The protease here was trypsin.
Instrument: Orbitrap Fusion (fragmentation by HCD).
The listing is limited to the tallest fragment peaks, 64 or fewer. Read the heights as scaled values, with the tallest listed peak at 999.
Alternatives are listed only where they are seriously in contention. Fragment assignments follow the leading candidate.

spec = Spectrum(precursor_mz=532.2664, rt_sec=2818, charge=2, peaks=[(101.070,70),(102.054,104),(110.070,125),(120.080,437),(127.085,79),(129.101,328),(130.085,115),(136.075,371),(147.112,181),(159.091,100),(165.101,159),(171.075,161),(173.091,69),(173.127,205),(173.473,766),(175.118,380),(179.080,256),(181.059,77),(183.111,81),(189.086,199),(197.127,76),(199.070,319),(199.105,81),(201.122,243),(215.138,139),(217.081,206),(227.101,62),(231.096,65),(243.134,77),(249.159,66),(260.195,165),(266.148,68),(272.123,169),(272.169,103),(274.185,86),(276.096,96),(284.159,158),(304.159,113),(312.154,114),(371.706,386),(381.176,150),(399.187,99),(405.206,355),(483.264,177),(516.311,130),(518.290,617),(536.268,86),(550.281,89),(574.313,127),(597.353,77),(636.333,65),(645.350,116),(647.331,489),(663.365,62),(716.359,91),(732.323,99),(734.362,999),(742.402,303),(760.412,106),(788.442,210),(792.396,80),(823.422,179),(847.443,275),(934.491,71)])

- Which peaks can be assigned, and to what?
    175.12 y1 +R
  304.16 y2 +E
  405.21 y3 +T
  518.29 y4 +L
  647.33 y5 +E
  734.36 y6 +S
  847.44 y7 +L
  217.08 b2 +ES
  716.36 y6-H2O
  199.07 b2-H2O
  312.15 b3-H2O
  399.19 b4-H2O
  102.05 a1
  189.09 a2

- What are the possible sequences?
  ESLSELTER (0.99)

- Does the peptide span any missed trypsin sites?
  No site was missed.

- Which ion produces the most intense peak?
  At m/z 734.362 the ion is y6, which denotes the last 6 residues (SELTER), charge 1+.